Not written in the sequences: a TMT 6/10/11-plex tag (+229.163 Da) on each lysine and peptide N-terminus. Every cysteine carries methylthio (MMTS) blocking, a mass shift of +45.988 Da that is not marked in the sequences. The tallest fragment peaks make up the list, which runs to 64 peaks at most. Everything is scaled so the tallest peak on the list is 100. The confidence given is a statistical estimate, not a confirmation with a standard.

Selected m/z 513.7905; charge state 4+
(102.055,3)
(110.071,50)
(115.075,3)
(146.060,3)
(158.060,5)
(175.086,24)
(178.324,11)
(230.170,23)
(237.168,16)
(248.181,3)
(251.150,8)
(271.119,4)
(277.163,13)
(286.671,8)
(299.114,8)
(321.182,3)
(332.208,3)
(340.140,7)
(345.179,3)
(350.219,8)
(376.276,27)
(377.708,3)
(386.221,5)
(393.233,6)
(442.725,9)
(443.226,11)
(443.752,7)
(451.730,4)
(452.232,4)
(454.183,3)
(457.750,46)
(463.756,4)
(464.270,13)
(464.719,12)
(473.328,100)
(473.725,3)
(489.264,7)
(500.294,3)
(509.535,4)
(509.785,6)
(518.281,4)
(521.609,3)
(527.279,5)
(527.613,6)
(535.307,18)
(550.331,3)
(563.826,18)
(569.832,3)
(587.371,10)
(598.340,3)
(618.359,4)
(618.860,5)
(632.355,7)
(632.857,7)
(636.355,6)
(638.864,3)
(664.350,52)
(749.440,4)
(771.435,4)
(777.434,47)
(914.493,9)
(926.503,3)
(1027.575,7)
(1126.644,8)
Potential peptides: {"YAAELHLVHW[Oxidation]NPK": "90%"}
PTMs: oxidation on W10 | Calculated mass: 2051.1358 Da | Mass error: -1.4 ppm | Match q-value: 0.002 | Organism: Mus musculus
Peak labels: 473.328 -> y2, 664.350 -> b4, 110.071 -> imm H, 777.434 -> b5, 457.750 -> b6(2+), 376.276 -> y1, 230.170 -> intact tag, 563.826 -> b8(2+), 535.307 -> b3, 237.168 -> y2(2+), 464.270 -> b2, 587.371 -> y3, 914.493 -> b6, 251.150 -> internal-LH, 1126.644 -> b8, 350.219 -> internal-HLV, 632.857 -> b9(2+)+i, 1027.575 -> b7, 489.264 -> b10(3+), 340.140 -> internal-HW[Oxidation], 632.355 -> b9(2+), 636.355 -> a4, 393.233 -> b1, 509.785 -> precursor-17(4+)+i, 527.613 -> b11(3+)+i, 527.279 -> b11(3+), 749.440 -> a5, 771.435 -> y4-18, 509.535 -> precursor-17(4+), 463.756 -> y5(2+), 102.055 -> imm E, 454.183 -> internal-HW[Oxidation]N, 569.832 -> y7(2+), 926.503 -> y5

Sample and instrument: The biological source of the sample is Mus musculus. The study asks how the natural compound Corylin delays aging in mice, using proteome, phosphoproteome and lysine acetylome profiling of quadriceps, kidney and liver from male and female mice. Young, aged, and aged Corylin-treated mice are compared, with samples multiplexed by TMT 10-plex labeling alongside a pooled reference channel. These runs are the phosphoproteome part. Experimental condition: strain: C57BL/6J; material: quadriceps muscle; extract: TiO2 phosphopeptide enrichment (acetyl-lysine flow-through); sex: female; mixed groups: young, aged, aged + Corylin, pooled reference. The proteins had been digested by trypsin. The mass spectrometer used for acquisition was Orbitrap Fusion Lumos.